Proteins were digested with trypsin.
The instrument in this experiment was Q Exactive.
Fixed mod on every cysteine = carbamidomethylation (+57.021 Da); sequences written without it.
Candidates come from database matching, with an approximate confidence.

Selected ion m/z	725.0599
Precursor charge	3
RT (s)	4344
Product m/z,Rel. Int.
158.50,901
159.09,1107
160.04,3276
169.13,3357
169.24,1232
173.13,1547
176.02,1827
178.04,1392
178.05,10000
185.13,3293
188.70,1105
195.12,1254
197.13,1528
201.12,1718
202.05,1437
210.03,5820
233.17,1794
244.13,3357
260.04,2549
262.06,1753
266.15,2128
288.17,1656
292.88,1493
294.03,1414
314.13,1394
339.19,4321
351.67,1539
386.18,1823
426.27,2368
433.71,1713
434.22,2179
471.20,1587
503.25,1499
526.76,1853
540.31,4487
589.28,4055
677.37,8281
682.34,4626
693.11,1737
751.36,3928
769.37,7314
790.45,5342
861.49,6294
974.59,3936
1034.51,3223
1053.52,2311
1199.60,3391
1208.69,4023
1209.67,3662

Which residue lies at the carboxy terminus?
Arginine (R)

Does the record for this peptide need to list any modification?
Yes. Present: a heavy SILAC label on R2 and a heavy SILAC label on R19.

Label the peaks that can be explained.
185.13 y1, 426.27 y3, 540.31 y4, 677.37 y5, 339.19 y5²⁺, 790.45 y6, 861.49 y7, 974.59 y8, 1208.69 y10, 682.34 b6, 769.37 b7, 433.71 b8²⁺, 526.76 b10²⁺, 1199.60 b11, 751.36 b7-H2O, 1034.51 b10-H2O, 169.13 internal-PV-CO, 197.13 internal-PV

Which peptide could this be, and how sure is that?
1) SR[+10.0083]EAIDSPVSFLALHNQIR[+10.0083] [very high]

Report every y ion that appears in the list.
y1, y3, y4, y5, y6, y7, y8 and y10.

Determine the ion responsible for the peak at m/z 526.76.
The signal at m/z 526.76 is annotated b10²⁺: the first 10 residues (SREAIDSPVS), charge 2+.